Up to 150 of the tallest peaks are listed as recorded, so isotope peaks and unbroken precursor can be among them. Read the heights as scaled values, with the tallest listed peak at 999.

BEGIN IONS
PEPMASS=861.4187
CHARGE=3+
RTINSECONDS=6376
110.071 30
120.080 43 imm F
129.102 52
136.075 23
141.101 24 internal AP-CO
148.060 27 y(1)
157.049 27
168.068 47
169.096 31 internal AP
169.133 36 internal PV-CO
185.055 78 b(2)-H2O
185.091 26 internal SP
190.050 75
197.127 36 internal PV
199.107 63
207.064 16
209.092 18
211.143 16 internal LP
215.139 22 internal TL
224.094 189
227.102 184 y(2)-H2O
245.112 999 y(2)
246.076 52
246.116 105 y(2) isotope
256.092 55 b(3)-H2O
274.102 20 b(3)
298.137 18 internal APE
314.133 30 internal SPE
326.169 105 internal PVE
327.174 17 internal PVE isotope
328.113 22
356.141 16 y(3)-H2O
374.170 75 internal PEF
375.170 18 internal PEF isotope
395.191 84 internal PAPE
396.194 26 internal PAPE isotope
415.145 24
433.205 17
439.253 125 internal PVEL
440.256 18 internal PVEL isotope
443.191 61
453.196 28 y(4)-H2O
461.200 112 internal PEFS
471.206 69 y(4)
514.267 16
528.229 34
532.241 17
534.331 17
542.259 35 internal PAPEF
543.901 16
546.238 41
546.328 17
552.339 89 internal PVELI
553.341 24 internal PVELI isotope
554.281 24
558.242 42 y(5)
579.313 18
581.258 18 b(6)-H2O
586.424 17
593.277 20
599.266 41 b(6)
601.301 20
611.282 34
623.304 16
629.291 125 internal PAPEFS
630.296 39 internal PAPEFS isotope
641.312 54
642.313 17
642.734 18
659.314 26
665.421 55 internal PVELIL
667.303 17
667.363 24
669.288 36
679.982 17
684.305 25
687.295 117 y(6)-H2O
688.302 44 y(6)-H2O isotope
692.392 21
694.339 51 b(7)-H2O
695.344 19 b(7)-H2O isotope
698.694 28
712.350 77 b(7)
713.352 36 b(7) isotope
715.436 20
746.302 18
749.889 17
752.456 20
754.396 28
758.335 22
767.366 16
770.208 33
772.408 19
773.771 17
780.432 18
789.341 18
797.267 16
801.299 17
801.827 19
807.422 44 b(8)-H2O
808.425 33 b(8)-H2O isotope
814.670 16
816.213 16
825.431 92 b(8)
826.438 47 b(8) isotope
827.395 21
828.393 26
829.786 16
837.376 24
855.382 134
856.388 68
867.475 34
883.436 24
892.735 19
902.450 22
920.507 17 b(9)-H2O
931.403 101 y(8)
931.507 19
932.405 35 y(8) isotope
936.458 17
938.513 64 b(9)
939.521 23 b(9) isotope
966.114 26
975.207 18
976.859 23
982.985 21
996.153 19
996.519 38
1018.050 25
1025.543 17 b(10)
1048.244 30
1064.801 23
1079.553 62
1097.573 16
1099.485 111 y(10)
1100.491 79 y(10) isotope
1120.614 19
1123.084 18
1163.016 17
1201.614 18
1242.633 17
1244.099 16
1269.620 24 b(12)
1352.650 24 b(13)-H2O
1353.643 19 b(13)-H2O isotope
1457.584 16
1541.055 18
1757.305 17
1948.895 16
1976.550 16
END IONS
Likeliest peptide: DSAPVELILSDETLPAPEFSPEPE
How sure: 0.99
Alternative assignments: none
PTMs: none
Chemical formula: C115H176N24O43
Theoretical neutral mass: 2581.2323 Da
Precursor error: +0.8 ppm
Share of listed intensity explained: 61%
Protein match: Alpha-1B-glycoprotein (A1BG, P04217)
Protein positions: 293-316
Taxon: Homo sapiens
Order not shown by the fragments: D1-A3, P4-E6, D11-E12, T13-L14, P15-A16, P17-F19, P21-E22

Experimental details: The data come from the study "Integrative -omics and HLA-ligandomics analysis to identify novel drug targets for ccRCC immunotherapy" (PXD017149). Source species: Homo sapiens. Sample conditions: material: tumor tissue; clinical group: clear cell renal cell carcinoma; extract: HLA class II peptides (Tü39 and L243 immunoprecipitation). No protease step here; the peptides were measured undigested. The fragmentation method was HCD, and the measurements were made on LTQ Orbitrap.